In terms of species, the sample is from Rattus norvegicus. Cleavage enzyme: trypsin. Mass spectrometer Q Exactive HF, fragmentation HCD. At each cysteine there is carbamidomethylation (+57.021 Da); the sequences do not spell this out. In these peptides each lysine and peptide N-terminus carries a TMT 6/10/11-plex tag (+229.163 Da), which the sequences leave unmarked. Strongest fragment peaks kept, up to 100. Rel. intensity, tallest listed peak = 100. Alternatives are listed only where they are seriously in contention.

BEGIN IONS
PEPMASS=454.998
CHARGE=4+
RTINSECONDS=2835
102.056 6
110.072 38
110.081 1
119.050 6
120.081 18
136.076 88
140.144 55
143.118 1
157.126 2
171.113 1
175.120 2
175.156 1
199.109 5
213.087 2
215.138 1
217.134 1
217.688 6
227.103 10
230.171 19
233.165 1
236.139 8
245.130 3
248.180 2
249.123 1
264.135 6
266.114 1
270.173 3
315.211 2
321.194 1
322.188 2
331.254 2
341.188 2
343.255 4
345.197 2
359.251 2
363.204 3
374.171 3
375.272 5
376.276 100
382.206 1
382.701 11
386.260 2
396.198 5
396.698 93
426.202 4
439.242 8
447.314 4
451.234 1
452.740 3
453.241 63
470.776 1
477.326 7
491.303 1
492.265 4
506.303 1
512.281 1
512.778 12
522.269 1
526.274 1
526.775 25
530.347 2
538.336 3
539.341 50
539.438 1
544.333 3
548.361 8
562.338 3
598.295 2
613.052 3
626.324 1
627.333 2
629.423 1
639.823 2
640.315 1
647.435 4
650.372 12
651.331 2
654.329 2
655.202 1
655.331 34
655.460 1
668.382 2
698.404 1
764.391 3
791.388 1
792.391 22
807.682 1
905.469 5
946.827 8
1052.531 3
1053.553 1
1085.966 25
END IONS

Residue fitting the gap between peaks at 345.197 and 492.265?
Difference 147.068, in line with phenylalanine (F) (residue mass 147.068).

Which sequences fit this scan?
DFYHLFPEYK
Probability: 99%

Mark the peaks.
376.276 is y(1); 539.341 is y(2); 270.173 is y(2)²⁺; 668.382 is y(3); 345.197 is b(1); 492.265 is b(2); 655.331 is b(3); 792.391 is b(4); 396.698 is b(4)²⁺; 905.469 is b(5); 453.241 is b(5)²⁺; 1052.531 is b(6); 526.775 is b(6)²⁺; 639.823 is b(8)²⁺; 359.251 is y(1)-NH3; 650.372 is y(3)-H2O; 627.333 is a(3); 764.391 is a(4); 199.109 is internal-PE-CO; 217.134 is internal-FP-CO; 227.103 is internal-PE; 245.130 is internal-FP; 374.171 is internal-FPE; 102.056 is Imm-E; 110.072 is Imm-H; 120.081 is Imm-F; 136.076 is Imm-Y; 230.171 is tag ion

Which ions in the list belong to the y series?
y1, y2 and y3.

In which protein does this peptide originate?
Carboxypeptidase (Ctsa, A6JXC2), residues 172 to 181 (not unique: other genes encoding it, 1).

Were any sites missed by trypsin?
Count: 0.

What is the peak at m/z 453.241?
m/z 453.241: b(5)²⁺, the first 5 residues (DFYHL), charge 2+.